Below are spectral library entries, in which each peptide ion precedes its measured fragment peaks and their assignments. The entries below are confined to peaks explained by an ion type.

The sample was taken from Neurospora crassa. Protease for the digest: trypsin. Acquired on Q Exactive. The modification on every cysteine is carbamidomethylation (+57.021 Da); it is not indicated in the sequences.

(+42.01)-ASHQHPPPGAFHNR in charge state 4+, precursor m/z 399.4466
110.072 100 <immonium H>;
112.087 3 <immonium R-NH3>;
114.055 12 <b1>;
120.081 39 <immonium F>;
129.067 3 <GA internal>;
155.082 10 <PG internal>;
158.093 3 <y1-NH3>;
167.118 6 <PP-CO internal>;
175.119 37 <y1>;
195.113 5 <PP internal>;
213.614 14 <y3²⁺>;
225.099 19 <SH internal>;
226.119 15 <PGA internal>;
235.119 7 <HP internal>;
266.126 13 <HQ internal>;
272.135 8 <y2-NH3>;
287.148 3 <y4²⁺>;
289.162 18 <y2>;
299.157 11 <y8³⁺>;
310.152 8 <a3>;
320.135 3 <b3-H2O>;
323.171 7 <PPGA internal>;
338.147 17 <b3>;
349.187 6 <PPPG internal>;
350.665 4 <b6²⁺>;
351.177 10 <y6²⁺>;
353.155 11 <SHQ internal>;
420.224 3 <PPPGA internal>;
426.222 24 <y3>;
438.213 5 <a4>;
448.234 34 <y8²⁺>;
466.205 32 <b4>;
490.216 8 <SHQH internal>;
573.287 13 <y4>;
575.271 11 <a5>;
603.262 12 <b5>;
644.324 8 <y5>;
701.348 32 <y6>;
781.371 5 <y7-NH3>;
798.401 48 <y7>;
895.451 7 <y8>
Match probability: 0.99

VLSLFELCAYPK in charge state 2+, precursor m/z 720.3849
120.081 70 <immonium F>;
129.103 29 <y1-H2O>;
136.076 46 <immonium Y>;
147.113 24 <y1>;
185.165 100 <a2>;
213.160 49 <b2>;
226.156 14 <y2-H2O>;
244.166 61 <y2>;
282.181 35 <b3-H2O>;
300.192 22 <b3>;
345.159 9 <LCA internal>;
348.192 11 <SLF internal>;
390.204 13 <y3-NH3>;
407.232 22 <y3>;
474.202 9 <ELCA internal>;
638.299 16 <y5>;
751.387 14 <y6>;
880.427 17 <y7>;
1027.497 20 <y8>
Match probability: 0.99

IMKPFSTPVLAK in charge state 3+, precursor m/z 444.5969
104.053 10 <immonium M>;
120.081 37 <immonium F>;
129.103 100 <y1-H2O>;
130.087 13 <y1-NH3>;
147.113 26 <y1>;
200.141 3 <y2-H2O>;
217.135 43 <a2>;
218.151 20 <y2>;
245.128 15 <b2>;
264.182 11 <y5²⁺>;
310.213 21 <PVL internal>;
314.150 3 <PFS-H2O internal>;
331.234 25 <y3>;
332.161 3 <PFS internal>;
355.212 2 <b3-H2O>;
373.225 2 <b3>;
381.250 10 <PVLA internal>;
430.305 3 <y4>;
433.209 3 <PFST internal>;
460.254 3 <KPFS internal>;
480.282 9 <y9²⁺>;
527.356 30 <y5>;
628.405 3 <y6>;
715.431 10 <y7>;
862.497 3 <y8>;
959.550 10 <y9>
Match probability: 0.99

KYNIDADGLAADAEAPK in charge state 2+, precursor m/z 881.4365
129.103 100 <y1-H2O>;
130.086 16 <y1-NH3>;
136.076 17 <immonium Y>;
147.113 38 <y1>;
226.155 22 <y2-H2O>;
244.166 95 <y2>;
274.156 14 <b2-H2O>;
292.166 10 <b2>;
315.204 31 <y3>;
387.150 14 <ADAE internal>;
388.194 11 <b3-H2O>;
406.207 13 <b3>;
515.284 27 <y5>;
634.326 14 <b5>;
820.375 10 <b7>;
942.480 18 <y10>;
1057.509 10 <y11>;
1128.535 12 <y12>;
1243.563 15 <y13>
Match probability: 0.99

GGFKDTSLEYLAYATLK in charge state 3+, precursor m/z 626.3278
102.056 14 <immonium E>;
120.081 49 <immonium F>;
129.103 28 <y1-H2O>;
130.087 9 <y1-NH3>;
136.076 100 <immonium Y>;
147.113 15 <y1>;
157.134 6 <LA-CO internal>;
173.129 5 <SL-CO internal>;
177.103 16 <GF-CO internal>;
185.129 5 <LA internal>;
187.145 6 <TL-CO internal>;
197.129 8 <TL-H2O internal>;
201.124 4 <SL internal>;
205.098 8 <GF internal>;
207.113 7 <AY-CO internal>;
215.140 5 <TL internal>;
235.108 10 <AY internal>;
249.160 10 <YL-CO internal>;
260.198 9 <y2>;
277.154 4 <YL internal>;
361.245 10 <y3>;
407.193 5 <AYAT internal>;
432.283 7 <y4>;
505.242 5 <b5>;
595.347 12 <y5>;
666.385 23 <y6>;
675.309 6 <b7-H2O>;
693.322 7 <b7>;
779.467 9 <y7>;
806.407 5 <b8>;
935.443 10 <b9>
Match probability: 0.99